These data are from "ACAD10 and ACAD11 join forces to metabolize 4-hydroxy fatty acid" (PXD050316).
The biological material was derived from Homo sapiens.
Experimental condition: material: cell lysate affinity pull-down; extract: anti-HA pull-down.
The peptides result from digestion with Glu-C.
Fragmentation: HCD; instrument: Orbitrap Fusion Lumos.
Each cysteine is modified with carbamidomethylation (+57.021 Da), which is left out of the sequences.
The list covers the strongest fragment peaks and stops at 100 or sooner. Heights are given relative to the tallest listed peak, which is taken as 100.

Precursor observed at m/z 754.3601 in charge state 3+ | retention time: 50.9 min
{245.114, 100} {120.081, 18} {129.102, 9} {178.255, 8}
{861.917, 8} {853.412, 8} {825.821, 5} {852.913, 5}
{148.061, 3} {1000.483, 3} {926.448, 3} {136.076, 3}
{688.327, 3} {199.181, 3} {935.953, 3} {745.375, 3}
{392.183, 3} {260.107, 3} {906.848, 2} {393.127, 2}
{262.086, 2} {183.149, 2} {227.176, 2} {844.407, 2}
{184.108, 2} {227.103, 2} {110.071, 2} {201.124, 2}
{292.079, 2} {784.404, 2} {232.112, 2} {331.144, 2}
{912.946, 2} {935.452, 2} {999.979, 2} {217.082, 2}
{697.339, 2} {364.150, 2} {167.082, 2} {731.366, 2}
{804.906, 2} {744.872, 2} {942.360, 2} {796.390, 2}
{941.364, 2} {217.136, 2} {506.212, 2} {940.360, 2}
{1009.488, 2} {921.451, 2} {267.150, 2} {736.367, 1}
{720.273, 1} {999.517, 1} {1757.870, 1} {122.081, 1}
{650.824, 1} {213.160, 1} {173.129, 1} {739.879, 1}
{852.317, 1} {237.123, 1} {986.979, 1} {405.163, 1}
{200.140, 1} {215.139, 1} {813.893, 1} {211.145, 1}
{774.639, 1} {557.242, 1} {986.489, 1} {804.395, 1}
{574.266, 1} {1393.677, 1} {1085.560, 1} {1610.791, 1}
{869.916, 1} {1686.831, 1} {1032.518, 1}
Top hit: QMAKDKVSLTCMITDFFPE
Certainty: near certain, 99%
Alternatives: -
Modifications: only the fixed ones; Precursor mass error: +0.3 ppm; Explained intensity: 71%; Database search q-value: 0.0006; Precursor neutral mass: 2260.058 Da
Marked peaks: [(148.061, "y1"), (245.114, "y2"), (392.183, "y3"), (844.407, "y14^2"), (260.107, "b2"), (331.144, "b3"), (574.266, "b5"), (1393.677, "b12"), (697.339, "b12^2"), (861.917, "b15^2"), (935.452, "b16^2"), (227.103, "y2-H2O"), (557.242, "b5-NH3"), (784.404, "b7-NH3"), (1085.560, "b10-NH3"), (688.327, "b12-H2O^2"), (744.872, "b13-H2O^2"), (852.913, "b15-H2O^2"), (926.448, "b16-H2O^2"), (999.979, "b17-H2O^2"), (232.112, "a2"), (173.129, "SL-CO internal"), (200.140, "AK internal"), (201.124, "SL internal"), (215.139, "LT internal"), (217.082, "TD internal"), (262.086, "TC internal"), (292.079, "CM internal"), (364.150, "TDF internal"), (393.127, "TCM internal"), (405.163, "CMI internal"), (506.212, "LTCM internal"), (120.081, "Imm-F"), (745.375, "b13-H2O^2 13C"), (853.412, "b15-H2O^2 13C"), (935.953, "b16^2 13C"), (1000.483, "b17-H2O^2 13C")]